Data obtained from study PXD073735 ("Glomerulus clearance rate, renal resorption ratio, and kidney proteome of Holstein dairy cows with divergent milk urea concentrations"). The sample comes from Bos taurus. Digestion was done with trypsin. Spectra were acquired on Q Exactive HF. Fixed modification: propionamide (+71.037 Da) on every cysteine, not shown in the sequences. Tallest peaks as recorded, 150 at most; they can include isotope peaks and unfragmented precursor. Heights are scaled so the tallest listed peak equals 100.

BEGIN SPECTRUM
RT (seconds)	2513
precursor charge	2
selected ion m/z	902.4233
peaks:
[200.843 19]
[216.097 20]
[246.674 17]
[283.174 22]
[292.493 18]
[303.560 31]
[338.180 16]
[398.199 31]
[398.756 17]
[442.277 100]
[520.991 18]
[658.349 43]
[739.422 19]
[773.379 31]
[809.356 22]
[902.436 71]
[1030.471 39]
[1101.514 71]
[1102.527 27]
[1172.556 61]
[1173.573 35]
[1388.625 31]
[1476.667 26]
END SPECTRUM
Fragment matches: b3 216.097, b5-H2O 398.199, y4 442.277, y6 658.349, y7 773.379, y9 1030.471, y10 1101.514, y11 1172.556, y13 1388.625
What it could be:
- AGSLSSEAAQEDTN[+0.9840]GPLR, 90%
PTMs: deamidation on N14
Molecular formula: C72H118N22O32
Theoretical neutral mass: 1802.8283 Da
Error: +2.1 ppm
Share of listed intensity explained: 54%
Bond coverage: 8 of 17
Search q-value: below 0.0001
Neutral mass: 1802.832 Da
Residues the ladder does not order: A1-S3, L4-S5, S6-E7, Q10-E11, T13-N14, G15-R18